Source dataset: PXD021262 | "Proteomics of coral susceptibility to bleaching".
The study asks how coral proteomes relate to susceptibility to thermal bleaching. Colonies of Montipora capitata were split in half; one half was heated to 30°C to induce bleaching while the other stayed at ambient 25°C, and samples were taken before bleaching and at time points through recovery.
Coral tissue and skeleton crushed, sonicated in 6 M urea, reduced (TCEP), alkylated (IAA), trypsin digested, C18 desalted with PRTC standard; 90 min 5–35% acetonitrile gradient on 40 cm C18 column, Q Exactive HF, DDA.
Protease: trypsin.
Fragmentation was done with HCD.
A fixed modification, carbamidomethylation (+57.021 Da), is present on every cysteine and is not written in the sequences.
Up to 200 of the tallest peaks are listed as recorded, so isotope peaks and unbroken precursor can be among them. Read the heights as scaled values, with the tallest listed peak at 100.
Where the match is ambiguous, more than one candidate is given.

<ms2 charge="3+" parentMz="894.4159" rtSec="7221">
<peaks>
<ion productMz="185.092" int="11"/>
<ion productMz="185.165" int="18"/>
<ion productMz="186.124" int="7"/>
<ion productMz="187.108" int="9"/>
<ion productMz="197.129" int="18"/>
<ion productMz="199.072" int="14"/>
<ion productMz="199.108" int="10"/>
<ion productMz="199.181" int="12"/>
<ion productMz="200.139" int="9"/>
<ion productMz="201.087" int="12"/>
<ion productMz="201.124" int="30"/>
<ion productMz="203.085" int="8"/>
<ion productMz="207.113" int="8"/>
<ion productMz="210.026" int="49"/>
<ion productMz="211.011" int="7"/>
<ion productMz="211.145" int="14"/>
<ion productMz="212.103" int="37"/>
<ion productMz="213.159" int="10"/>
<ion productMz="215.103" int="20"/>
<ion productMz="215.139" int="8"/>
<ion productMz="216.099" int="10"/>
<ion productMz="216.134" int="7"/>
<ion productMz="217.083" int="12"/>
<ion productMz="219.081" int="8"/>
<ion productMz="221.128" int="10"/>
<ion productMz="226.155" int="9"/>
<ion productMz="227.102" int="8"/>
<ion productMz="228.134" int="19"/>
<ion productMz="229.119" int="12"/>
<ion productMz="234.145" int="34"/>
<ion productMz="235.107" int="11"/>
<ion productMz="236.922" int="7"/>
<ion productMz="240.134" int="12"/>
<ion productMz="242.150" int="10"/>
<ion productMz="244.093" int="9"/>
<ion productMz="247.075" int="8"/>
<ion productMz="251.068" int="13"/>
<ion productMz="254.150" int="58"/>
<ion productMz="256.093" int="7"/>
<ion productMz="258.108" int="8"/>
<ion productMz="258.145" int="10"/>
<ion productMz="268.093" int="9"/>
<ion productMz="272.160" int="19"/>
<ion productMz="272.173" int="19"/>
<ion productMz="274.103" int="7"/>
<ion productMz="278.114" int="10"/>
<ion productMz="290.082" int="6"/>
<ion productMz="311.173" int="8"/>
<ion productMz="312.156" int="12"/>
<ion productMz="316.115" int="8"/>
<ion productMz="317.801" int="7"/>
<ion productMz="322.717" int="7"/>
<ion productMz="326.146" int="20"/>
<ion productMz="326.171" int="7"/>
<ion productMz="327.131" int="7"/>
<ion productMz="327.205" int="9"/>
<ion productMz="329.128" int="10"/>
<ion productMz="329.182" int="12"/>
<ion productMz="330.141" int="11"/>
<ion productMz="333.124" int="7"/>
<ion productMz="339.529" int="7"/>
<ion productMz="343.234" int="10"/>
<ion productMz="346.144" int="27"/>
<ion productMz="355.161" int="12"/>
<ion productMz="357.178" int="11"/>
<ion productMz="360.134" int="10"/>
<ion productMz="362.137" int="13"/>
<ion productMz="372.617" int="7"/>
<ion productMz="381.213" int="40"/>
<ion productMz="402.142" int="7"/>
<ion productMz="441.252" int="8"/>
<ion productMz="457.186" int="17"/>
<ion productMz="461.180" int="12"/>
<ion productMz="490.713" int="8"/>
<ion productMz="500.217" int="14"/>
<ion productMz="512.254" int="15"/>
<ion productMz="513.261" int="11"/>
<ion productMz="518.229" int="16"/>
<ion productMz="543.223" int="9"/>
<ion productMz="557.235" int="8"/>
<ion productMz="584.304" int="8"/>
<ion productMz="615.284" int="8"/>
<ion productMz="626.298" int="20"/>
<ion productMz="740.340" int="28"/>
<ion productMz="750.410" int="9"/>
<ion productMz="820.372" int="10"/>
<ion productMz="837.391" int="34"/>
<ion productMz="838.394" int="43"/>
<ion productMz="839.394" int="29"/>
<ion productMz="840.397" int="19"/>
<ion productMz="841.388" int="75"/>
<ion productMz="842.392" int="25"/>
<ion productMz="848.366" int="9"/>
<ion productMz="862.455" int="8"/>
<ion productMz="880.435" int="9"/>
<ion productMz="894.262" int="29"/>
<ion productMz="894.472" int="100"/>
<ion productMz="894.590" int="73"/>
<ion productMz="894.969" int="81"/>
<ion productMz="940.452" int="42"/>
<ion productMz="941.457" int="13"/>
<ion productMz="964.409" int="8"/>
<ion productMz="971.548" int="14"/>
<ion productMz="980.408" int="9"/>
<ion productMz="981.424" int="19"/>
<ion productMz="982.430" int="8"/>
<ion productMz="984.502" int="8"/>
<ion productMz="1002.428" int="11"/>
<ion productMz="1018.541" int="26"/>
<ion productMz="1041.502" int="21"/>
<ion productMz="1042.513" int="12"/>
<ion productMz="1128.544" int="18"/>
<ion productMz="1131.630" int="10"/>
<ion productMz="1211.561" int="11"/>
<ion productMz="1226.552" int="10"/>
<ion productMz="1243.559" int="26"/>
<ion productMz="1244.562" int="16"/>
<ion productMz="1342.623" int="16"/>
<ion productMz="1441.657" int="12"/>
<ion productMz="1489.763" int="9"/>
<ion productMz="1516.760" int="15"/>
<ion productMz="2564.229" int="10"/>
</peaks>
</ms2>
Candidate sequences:
1. ATVMDVYNSMAGVVDSTVTNNMFSK	very strong
Bond coverage: 13 of 24
Stretches of unproven order: A1-V3, M4-D5, V6-V13, S24-K25
Interpreted peaks: 841.39 y_7+ | 254.15 b_3-H2O+ | 940.45 y_8+ | 381.21 y_3+ | 234.15 y_2+ | 740.34 y_6+ | 346.14 int(VMD) | 1243.56 y_11+ | 842.39 y_7+ M+1 | 1041.50 y_9+ | 626.30 y_5+ | 272.16 b_3+ | 228.13 int(AGV) | 1128.54 y_10+ | 1244.56 y_11+ M+1 | 1342.62 y_12+ | 518.23 b_5+ | 512.25 y_4+ | 500.22 b_5-H2O+ | 941.46 y_8+ M+1 | 461.18 int(TNNM) | 1042.51 y_9+ M+1 | 330.14 int(TNN) | 360.13 int(NNM) | 327.21 int(AGVV) | 964.41 b_9-NH3+ | 216.13 y_2-H2O+ | 333.12 int(NSM)